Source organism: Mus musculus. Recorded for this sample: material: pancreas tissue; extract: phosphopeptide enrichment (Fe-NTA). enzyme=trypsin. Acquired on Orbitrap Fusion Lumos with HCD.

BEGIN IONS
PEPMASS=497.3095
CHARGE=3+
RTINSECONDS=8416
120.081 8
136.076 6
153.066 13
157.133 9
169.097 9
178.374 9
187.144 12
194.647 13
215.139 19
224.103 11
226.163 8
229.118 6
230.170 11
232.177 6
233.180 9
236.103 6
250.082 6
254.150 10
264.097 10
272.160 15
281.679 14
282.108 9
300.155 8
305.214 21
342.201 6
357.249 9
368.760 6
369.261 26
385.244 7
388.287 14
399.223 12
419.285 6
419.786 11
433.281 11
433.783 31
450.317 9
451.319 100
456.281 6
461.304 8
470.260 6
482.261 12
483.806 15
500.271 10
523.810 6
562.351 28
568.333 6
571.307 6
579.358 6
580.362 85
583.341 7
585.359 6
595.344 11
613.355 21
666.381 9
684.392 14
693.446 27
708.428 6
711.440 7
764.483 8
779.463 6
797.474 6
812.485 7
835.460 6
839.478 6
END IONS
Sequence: LTGLLDLALEK(+304.21)
Confidence: 0.99
PTMs: a TMTpro tag on K11 | Formula: C62[13C]7H121N13[15N]2O20 | Monoisotopic mass: 1488.9088 Da | Bonds covered: 8 of 10 | Neutral mass: 1488.907 Da | Stretches of unproven order: L1-T2, L5-D6
Annotation: 187.14 a2; 215.14 b2; 226.16 y1++; 229.12 int LD; 254.15 b3-H2O; 272.16 b3; 281.68 y2-H2O++; 300.16 int DLA; 305.21 intact tag; 342.20 int LLD; 357.25 a4; 385.24 b4; 399.22 int GLLD; 451.32 y1; 562.35 y2-H2O; 580.36 y2; 585.36 a6; 595.34 b6-H2O; 613.36 b6; 693.45 y3; 708.43 b7-H2O; 764.48 y4; 779.46 b8-H2O; 797.47 b8